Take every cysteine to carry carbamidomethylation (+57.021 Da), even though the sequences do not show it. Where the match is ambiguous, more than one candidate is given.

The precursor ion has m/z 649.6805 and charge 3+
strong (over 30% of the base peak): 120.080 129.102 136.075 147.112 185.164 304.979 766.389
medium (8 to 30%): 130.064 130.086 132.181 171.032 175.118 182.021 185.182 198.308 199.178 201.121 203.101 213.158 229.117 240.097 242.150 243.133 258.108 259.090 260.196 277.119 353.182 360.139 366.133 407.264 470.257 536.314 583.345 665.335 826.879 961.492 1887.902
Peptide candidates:
1. IVEQLLEENITEEFLK (confidence 0.99)
Formula: C88H143N19O30; Calculated monoisotopic mass: 1946.0248 Da; Precursor error: -2.6 ppm; Matched intensity: 68%; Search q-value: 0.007; Species: Mus musculus
Assignments:
147.112	y1
260.196	y2
407.264	y3
536.314	y4
766.389	y6
213.158	b2
470.257	b4
583.345	b5
129.102	y1-H2O
130.086	y1-NH3
185.164	a2
201.121	int. VE-CO
229.117	int. VE
240.097	int. EQ-H2O
242.150	int. QL
243.133	int. LE
258.108	int. EQ
259.090	int. EE
277.119	int. EF
360.139	int. TEE
120.080	imm. F

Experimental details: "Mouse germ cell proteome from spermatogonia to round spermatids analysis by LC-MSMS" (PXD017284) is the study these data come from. Sample from Mus musculus. Sample details: material: male germ cells; fraction: fraction 1. Proteolysis was carried out with trypsin. The spectra come from Q Exactive HF, and fragmentation was by HCD.